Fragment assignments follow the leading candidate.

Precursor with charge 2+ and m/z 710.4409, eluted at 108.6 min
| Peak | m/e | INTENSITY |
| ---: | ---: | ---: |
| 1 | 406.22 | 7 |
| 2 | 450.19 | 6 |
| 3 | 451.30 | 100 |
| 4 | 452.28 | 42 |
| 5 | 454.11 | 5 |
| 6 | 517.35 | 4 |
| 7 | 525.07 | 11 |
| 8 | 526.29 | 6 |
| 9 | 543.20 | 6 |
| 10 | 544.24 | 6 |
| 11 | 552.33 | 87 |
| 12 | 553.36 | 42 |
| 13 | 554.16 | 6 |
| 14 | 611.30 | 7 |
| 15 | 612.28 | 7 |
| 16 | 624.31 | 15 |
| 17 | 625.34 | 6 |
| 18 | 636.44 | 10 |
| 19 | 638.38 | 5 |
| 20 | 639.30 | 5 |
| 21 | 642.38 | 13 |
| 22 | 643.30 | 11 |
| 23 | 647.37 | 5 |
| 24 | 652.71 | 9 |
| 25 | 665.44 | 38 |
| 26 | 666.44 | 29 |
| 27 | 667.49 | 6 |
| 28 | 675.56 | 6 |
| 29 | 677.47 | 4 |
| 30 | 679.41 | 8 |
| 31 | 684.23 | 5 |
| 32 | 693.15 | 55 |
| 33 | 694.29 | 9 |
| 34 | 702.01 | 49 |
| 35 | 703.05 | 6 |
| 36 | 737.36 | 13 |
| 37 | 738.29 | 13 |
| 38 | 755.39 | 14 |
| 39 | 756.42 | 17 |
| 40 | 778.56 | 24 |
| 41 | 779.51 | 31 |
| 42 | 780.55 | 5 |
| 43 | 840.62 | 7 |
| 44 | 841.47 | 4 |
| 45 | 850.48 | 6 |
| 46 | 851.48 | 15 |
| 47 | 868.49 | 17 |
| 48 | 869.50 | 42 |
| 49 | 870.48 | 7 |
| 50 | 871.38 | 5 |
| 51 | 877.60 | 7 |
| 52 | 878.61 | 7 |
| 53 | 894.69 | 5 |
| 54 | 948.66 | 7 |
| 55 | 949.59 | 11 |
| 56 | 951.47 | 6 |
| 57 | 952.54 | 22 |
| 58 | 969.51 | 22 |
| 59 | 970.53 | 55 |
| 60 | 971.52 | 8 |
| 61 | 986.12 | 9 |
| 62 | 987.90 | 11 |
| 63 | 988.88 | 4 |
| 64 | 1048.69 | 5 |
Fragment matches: 451.30 y1; 552.33 y2; 665.44 y3; 778.56 y4; 877.60 y5; 948.66 y6; 543.20 b6; 642.38 b7; 755.39 b8; 868.49 b9; 969.51 b10; 647.37 y3-H2O; 624.31 b7-H2O; 737.36 b8-H2O; 850.48 b9-H2O; 951.47 b10-H2O; 452.28 y1 iso1; 553.36 y2 iso1; 625.34 b7-H2O iso1
Top hit: SEGVVAVLLTK(+304.21)
P(correct): 0.99
Molecular formula: C58[13C]7H115N13[15N]2O19 | Intensity explained: 45% | Backbone bonds with an ion: 6 of 10 | Residues the ladder does not order: S1-V5

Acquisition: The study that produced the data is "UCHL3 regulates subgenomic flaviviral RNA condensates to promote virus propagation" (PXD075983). In terms of species, the sample is from Homo sapiens. The sample: strain: HEK293; material: streptavidin pulldown of cell lysate; extract: biotinylated proteins (BASU proximity labelling, streptavidin enrichment); mixed conditions: ZIKV sfRNA-BoxB or control RNA motif, Zika virus or mock infection. The digestion used trypsin. Which instrument and fragmentation? Q Exactive HF and CID. Fragments were measured at unit resolution, so match them within 0.5 m/z.